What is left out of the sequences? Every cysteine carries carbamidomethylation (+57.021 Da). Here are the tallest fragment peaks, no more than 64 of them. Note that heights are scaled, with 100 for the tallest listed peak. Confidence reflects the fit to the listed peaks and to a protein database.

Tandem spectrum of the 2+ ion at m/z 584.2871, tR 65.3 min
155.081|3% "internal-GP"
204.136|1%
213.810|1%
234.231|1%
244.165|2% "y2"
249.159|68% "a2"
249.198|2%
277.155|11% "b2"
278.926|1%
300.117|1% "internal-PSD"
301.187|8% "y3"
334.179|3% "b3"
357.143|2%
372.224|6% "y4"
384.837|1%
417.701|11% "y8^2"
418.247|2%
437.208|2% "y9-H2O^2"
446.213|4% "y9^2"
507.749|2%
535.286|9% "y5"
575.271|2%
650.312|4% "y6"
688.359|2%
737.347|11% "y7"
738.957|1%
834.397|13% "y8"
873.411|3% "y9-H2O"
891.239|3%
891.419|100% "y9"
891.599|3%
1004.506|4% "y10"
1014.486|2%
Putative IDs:
1) YIGPSDYAGPK (99%)
Elemental formula: C54H78N12O17 | Intensity explained: 91% | Bonds covered: 9 of 10 | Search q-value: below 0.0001 | Order not shown by the fragments: P10-K11

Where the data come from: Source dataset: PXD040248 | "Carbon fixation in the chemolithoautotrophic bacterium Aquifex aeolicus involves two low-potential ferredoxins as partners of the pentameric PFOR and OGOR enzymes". Species: Aquifex aeolicus. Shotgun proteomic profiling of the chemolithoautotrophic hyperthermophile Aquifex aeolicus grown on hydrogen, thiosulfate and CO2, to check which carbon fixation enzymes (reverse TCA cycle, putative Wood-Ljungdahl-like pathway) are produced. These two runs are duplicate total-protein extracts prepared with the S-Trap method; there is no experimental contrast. Sample conditions: strain: VF5; material: cells; medium: SME mineral medium with H2/CO2 and thiosulfate; time: late exponential phase; extract: soluble fraction. Digestion of the proteins employed trypsin. Mass spectrometer: Q Exactive. Fragmentation method: HCD.